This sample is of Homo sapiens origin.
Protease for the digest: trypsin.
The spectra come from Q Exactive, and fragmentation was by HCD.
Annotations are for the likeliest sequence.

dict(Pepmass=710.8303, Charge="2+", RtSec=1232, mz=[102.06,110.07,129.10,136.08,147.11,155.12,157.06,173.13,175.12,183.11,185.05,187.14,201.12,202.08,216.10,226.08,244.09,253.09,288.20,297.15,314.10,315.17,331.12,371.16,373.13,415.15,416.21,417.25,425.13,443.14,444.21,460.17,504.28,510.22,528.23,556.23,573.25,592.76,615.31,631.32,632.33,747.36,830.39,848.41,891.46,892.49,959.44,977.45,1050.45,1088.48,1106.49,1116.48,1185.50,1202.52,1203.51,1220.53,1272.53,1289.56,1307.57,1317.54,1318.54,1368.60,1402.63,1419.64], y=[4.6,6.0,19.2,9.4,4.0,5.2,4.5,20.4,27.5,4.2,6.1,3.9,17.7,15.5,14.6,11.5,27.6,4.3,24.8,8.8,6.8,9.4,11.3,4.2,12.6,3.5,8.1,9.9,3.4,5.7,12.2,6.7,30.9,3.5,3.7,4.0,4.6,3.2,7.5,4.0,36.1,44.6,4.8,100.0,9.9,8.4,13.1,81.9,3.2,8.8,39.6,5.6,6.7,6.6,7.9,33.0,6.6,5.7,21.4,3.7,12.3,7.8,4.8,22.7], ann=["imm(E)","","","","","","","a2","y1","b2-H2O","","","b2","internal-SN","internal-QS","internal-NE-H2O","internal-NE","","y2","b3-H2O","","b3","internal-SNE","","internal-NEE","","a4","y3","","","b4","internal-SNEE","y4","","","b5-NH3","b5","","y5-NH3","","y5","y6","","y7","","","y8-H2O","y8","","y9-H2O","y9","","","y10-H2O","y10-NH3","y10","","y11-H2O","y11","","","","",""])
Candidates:
1) LSNEETDQSEIR (prob. 0.99)
Modifications: none | Chemical formula: C56H93N17O26 | Calculated mass: 1419.6478 Da | Explained intensity: 78% | Backbone bonds with an ion: 11 of 11 | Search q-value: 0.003 | Species: Homo sapiens | Neutral mass: 1419.646 Da | Cleavage: one end was not made by the enzyme